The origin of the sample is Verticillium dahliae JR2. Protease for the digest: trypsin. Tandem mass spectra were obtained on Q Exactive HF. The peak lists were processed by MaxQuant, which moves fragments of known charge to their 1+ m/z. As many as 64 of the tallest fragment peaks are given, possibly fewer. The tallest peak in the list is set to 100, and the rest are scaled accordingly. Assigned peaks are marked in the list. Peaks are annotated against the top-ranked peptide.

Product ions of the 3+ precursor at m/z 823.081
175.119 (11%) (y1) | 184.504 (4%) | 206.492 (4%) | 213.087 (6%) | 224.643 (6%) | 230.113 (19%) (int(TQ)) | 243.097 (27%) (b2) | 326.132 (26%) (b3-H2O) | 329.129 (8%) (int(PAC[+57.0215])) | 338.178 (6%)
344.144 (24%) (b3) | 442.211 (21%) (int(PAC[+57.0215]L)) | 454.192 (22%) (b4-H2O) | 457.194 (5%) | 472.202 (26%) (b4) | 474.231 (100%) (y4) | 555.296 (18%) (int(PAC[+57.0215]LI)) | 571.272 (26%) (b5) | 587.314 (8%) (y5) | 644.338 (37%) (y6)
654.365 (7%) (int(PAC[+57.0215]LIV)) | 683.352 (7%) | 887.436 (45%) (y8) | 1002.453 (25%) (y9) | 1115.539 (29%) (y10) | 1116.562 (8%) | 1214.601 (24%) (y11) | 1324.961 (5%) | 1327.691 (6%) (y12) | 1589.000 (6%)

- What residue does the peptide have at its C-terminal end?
  That is arginine (R).

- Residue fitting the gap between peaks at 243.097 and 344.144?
  Measured gap 101.047 versus residue mass 101.048: a match to threonine (T).

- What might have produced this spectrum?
  [+42.0106]-AETQVQPAC[+57.0215]LIVIDGWGIPSDR
Posterior probability: 99%